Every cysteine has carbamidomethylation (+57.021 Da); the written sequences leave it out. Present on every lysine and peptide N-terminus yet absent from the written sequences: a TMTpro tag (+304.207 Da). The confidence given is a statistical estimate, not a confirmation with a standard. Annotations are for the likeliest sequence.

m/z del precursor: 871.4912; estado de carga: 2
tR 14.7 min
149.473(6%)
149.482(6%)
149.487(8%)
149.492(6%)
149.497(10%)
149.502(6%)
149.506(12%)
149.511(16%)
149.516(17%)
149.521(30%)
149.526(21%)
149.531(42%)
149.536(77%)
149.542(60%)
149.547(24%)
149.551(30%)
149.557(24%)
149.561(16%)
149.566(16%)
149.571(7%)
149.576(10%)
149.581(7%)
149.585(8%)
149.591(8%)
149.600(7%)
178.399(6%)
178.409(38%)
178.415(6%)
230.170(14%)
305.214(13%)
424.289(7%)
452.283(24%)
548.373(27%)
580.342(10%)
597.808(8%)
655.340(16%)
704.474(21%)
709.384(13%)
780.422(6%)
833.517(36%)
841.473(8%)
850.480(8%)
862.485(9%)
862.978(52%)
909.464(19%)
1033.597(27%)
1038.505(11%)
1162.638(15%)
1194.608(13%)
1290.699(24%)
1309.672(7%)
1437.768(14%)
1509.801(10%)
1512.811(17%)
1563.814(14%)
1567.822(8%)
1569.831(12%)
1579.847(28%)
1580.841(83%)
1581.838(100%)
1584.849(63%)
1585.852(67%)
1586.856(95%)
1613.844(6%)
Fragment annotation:
mz,ion
548.37,y2 +PK
704.47,y3 +R
833.52,y4 +E
1033.60,y6 +AE
1162.64,y7 +E
1290.70,y8 +Q
452.28,b1 +F
580.34,b2 +Q
709.38,b3 +E
780.42,b4 +A
909.46,b5 +E
1038.51,b6 +E
1194.61,b7 +R
597.81,b7++
424.29,a1
862.49,parent-H2O++
862.98,parent-NH3++
305.21,tag ion
Candidates, best first:
* FQEAEERPK 99%
Mods: only the fixed ones | Formula: C65[13C]14H126N16[15N]4O23 | Calculated mass: 1740.9656 Da | Error: +1.3 ppm | Matched intensity: 24% | Cleavages seen: 7 of 8 | Source protein: Heat shock protein 105 kDa (HSPH1, Q92598) | Species: Homo sapiens | Residues whose order the peaks leave open: P8-K9

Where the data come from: The sample was prepared from Homo sapiens. Digested with trypsin. Peptides were fragmented with HCD and the spectra were recorded on Orbitrap Fusion Lumos.